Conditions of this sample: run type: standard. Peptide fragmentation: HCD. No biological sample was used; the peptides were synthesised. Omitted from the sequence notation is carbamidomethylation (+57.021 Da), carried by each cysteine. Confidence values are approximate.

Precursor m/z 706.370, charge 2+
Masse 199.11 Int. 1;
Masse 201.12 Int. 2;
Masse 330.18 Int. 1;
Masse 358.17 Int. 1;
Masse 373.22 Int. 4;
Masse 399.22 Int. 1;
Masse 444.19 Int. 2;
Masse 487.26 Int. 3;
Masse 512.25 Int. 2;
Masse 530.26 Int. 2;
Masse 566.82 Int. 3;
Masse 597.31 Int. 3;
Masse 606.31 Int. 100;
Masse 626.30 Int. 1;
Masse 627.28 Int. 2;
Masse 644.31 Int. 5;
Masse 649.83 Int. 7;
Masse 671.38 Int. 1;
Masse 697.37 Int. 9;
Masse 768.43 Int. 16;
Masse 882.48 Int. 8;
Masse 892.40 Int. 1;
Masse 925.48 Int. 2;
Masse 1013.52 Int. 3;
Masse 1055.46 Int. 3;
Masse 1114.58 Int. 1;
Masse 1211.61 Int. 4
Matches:
1. LSPTMNPALNPTR (secure, 99%)
Elemental formula: C60H102N18O19S | Theoretical neutral mass: 1410.7289 Da | Bond coverage: 8 of 12 | Measured neutral mass: 1410.725 Da | Order taken from the database: P3-T4, A8-L9, P11-R13
Fragment assignments: 199.11 int(PT), 201.12 b2+, 373.22 y3+, 399.22 b4+, 444.19 int(PTMN), 487.26 y4+, 512.25 b5-H2O+, 530.26 b5+, 597.31 y11-H2O++, 606.31 y11++, 626.30 b6-H2O+, 627.28 b6-NH3+, 644.31 b6+, 649.83 y12++, 671.38 y6+, 697.37 precursor-H2O++, 768.43 y7+, 882.48 y8+, 925.48 b9+, 1013.52 y9+, 1211.61 y11+